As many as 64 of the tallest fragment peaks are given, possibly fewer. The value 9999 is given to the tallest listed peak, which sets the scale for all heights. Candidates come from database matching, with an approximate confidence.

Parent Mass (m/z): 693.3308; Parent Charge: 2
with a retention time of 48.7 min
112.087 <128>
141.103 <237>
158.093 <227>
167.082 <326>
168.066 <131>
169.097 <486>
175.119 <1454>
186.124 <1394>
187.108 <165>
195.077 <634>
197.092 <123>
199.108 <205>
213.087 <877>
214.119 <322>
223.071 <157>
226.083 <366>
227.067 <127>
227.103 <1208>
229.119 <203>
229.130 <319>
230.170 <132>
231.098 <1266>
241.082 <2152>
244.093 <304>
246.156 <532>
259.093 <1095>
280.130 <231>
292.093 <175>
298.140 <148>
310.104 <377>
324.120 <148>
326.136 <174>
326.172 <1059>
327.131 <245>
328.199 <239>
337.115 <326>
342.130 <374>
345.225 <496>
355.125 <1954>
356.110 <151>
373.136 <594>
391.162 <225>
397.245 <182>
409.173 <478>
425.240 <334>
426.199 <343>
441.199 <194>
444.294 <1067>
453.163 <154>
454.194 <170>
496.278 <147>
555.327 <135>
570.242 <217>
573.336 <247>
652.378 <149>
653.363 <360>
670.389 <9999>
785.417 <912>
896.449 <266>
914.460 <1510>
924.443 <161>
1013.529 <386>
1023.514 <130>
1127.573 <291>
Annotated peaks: 175.119 is y1 +R; 246.156 is y2 +A; 345.225 is y3 +V; 444.294 is y4 +V; 573.336 is y5 +E; 670.389 is y6 +P; 785.417 is y7 +D; 914.460 is y8 +E; 1013.529 is y9 +V; 1127.573 is y10 +N; 259.093 is b2 +EE; 373.136 is b3 +N; 158.093 is y1-NH3; 229.130 is y2-NH3; 328.199 is y3-NH3; 555.327 is y5-H2O; 652.378 is y6-H2O; 653.363 is y6-NH3; 896.449 is y8-H2O; 241.082 is b2-H2O; 355.125 is b3-H2O; 356.110 is b3-NH3; 454.194 is b4-H2O; 231.098 is a2; 186.124 is int NV-CO; 199.108 is int PE-CO; 213.087 is int DP; 214.119 is int NV; 226.083 is int EN-H2O; 227.103 is int PE; 229.119 is int VE; 244.093 is int EN; 324.120 is int EDP-H2O; 326.172 is int PEV; 342.130 is int EDP; 425.240 is int PEVV; 441.199 is int VEDP; 496.278 is int PEVVA; 112.087 is R-NH3 immonium
Likeliest peptide: EENVEDPEVVAR (confidence 0.99)
Mods: none | Formula: C57H92N16O24 | Intensity explained: 85% | Bonds covered: 10 of 11 | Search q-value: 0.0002

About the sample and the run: The biological material was derived from Drosophila melanogaster. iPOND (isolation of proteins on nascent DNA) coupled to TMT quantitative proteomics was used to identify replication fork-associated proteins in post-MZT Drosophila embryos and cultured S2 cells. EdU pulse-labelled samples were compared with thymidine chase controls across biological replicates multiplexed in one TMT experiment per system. Sample details: extract: iPOND streptavidin pull-down of EdU-labelled nascent chromatin; multiplexed conditions: EdU pulse and thymidine chase replicates. Cleaved with trypsin. Fragment ions were generated by HCD.